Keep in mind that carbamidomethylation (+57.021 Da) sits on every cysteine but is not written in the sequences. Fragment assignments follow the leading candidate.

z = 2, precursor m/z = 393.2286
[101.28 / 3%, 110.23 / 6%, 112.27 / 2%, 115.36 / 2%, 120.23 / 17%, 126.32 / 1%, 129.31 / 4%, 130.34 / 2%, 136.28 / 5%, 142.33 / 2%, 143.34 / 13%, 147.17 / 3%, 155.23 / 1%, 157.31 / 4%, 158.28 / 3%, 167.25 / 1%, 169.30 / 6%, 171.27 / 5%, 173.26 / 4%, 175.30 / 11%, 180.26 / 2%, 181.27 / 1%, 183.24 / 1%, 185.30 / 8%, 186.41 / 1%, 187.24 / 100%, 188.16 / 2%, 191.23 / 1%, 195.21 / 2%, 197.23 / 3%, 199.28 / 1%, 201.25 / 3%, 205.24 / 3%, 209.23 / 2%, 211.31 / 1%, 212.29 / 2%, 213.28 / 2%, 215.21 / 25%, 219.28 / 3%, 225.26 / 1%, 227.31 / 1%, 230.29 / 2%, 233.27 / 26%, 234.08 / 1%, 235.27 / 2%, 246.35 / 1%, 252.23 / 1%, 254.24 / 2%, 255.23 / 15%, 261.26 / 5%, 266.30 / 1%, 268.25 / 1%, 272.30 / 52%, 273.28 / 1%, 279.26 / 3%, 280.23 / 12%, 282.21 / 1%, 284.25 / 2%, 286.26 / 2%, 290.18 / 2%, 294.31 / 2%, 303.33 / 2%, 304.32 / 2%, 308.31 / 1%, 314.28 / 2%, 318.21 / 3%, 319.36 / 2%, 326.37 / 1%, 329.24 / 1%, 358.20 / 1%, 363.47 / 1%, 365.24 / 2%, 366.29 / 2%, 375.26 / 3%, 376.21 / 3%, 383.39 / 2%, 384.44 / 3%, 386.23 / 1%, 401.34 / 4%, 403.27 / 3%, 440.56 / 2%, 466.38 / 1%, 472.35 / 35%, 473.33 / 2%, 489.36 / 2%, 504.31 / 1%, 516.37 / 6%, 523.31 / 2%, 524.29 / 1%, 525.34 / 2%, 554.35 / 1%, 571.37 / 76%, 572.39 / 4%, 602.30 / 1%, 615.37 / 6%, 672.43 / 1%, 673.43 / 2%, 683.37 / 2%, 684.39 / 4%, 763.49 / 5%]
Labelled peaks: y1 +R (175.30), y2 +P (272.30), y3 +E (401.34), y4 +A (472.35), y5 +V (571.37), b2 +TL (215.21), y2-NH3 (255.23), b2-H2O (197.23), a2 (187.24), y4+i (473.33), y5+i (572.39)
Shortlist:
1) TLVAEPR (0.99)
Error: -2.1 ppm | Intensity explained: 55% | Bond coverage: 5 of 6 | Order taken from the database: T1-L2

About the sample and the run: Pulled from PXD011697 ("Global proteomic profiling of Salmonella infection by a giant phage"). The biological source of the sample is Salmonella phage SPN3US. Recorded for this sample: material: cells; medium: M9CA medium with glucose. The enzyme used for digestion was trypsin. The instrument in this experiment was Orbitrap Fusion Lumos. Fragment masses are of low resolution, good to about 0.5 m/z.